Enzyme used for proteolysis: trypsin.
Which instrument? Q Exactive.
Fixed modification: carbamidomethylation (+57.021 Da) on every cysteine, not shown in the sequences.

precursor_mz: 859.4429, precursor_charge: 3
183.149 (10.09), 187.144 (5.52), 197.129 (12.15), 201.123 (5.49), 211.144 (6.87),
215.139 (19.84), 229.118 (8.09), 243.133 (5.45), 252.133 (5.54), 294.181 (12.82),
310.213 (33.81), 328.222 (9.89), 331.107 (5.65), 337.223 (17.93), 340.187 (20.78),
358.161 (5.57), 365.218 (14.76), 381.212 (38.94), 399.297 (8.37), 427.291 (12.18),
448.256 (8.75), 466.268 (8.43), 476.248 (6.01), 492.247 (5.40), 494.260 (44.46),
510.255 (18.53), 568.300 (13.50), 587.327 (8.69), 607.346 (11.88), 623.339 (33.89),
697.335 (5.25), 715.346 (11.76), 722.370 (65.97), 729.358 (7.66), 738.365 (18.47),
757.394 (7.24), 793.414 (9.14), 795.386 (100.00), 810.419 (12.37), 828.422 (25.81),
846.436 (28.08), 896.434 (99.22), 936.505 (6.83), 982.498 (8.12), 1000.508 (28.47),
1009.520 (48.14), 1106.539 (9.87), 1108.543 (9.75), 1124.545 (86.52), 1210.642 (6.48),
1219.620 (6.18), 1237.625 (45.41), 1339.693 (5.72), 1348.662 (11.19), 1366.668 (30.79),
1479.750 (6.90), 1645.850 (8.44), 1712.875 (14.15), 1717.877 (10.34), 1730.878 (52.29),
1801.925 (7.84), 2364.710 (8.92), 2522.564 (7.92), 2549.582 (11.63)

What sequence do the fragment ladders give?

The precursor appears at m/z 859.4429 with charge 3+; its neutral mass is 2575.307 Da.

y fragments, read from the C-terminus, starting with one water and one proton (19.018):
y2 294.181: +275.163 = a gap consistent with F + K
y3 381.212: +87.031 = S
y4 510.255: +129.043 = E
y5 623.339: +113.084 = L/I
y6 738.365: +115.026 = D
y7 795.386: +57.021 = G
y8 896.434: +101.048 = T
y9 1009.520: +113.086 = L/I
y10 1124.545: +115.025 = D
y11 1237.625: +113.080 = L/I
y12 1366.668: +129.043 = E
y13 1479.750: +113.082 = L/I
y? 1730.878: +251.128 = a gap of unknown composition
y? 1801.925: +71.047 = A
How far from the last y ion to MH+? 774.39 = a gap of unknown composition

b series (read from the N-terminus; start 1.007, a proton):
b2 215.139: +214.132 = a gap consistent with L/I + T
b3 328.222: +113.083 = L/I
b4 427.291: +99.069 = V
b5 587.327: +160.036 = C(+57.02)
b? 846.436: +259.109 = a gap consistent with C(+57.02) + V, or M + Q
b? 1000.508: +154.072 = a gap consistent with G + P
b? 1210.642: +210.134 = a gap consistent with L/I + P
b? 1339.693: +129.051 = E

Across the two ladders, b 587.327 to the complement of y 1801.925: 188.07 = a gap consistent with G + M, or S + T
Across the two ladders, b 1000.508 to the complement of y 1479.750: 97.06 = P

That gives [214.132 Da]LVC[188.07 Da]A[154.072 Da]PLELDLTGDLES[275.163 Da]; these steps do not settle the rest. Each L may be isoleucine.

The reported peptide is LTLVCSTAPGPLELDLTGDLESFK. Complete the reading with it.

Gap 214.132 -> LT (214.132)
Gap 188.07 -> ST (188.080)
Gap 154.072 -> PG (154.074)
Gap 275.163 -> FK (275.163)
Its calculated mass is 2575.309 Da, and the precursor gives 2575.307.

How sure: secure, 99%
Explained peaks:
- 795.386: y7
- 896.434: y8
- 1124.545: y10
- 1730.878: y16
- 1009.520: y9
- 1237.625: y11
- 494.260: internal-PGPLE
- 381.212: y3
- 623.339: y5
- 310.213: b3-H2O
- 1366.668: y12
- 1000.508: b10
- 846.436: b8
- 828.422: b8-H2O
- 340.187: internal-PLE
- 215.139: b2
- 510.255: y4
- 738.365: y6
- 365.218: internal-PGPL
- 1712.875: y16-H2O
- 568.300: internal-PLELD
- 294.181: y2
- 427.291: b4
- 197.129: b2-H2O
- 607.346: internal-PGPLEL
- 1348.662: y12-H2O
- 183.149: internal-PL-CO
- 328.222: b3
- 1106.539: y10-H2O
- 587.327: b5
- 399.297: a4
- 982.498: b10-H2O
- 229.118: internal-LD
- 1801.925: y17
- 757.394: b7-H2O
- 1479.750: y13
- 211.144: internal-PL
- 1210.642: b12
- 1219.620: y11-H2O
- 1339.693: b13
- 358.161: internal-ELD
- 252.133: internal-PGP
- 187.144: a2
- 201.123: internal-LD-CO
- 243.133: internal-LE
- 492.247: y4-H2O